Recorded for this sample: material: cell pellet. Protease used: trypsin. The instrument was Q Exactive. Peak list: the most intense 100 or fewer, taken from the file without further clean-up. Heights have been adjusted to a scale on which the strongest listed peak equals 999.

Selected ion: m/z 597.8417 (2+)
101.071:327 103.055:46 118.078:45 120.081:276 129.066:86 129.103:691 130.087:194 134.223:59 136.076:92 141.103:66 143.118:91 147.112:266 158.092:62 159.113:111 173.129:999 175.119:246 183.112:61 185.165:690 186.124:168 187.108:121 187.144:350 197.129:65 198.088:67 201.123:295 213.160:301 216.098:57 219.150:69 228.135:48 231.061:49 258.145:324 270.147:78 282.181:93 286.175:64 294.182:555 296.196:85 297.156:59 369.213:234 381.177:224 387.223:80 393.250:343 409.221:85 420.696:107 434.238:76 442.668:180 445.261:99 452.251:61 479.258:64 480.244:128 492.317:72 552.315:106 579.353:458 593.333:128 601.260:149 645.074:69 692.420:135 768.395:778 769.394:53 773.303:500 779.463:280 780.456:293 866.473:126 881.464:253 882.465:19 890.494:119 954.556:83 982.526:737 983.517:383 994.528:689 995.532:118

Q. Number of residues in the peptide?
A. Peptide length = 10 residues.

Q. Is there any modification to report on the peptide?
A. No, nothing to report.

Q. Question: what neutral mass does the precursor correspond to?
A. 1193.669 Da, the result of (m/z minus 1.00728) times 2.

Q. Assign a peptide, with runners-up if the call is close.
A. VLTLSETYLR
Certainty: high

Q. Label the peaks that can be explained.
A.
175.119 y1
552.315 y4
768.395 y6
881.464 y7
982.526 y8
213.160 b2
158.092 y1-NH3
434.238 y3-NH3
296.196 b3-H2O
185.165 a2
136.076 imm. Y
769.394 y6 13C
882.465 y7 13C
Likely also present: GKANDDDGIQSISVVFK [z=3] - y1 147.112, b2 186.124, y2 294.182, y3 393.250, y4 492.317, y5 579.353, b6 601.260, b8 773.303, y7 779.463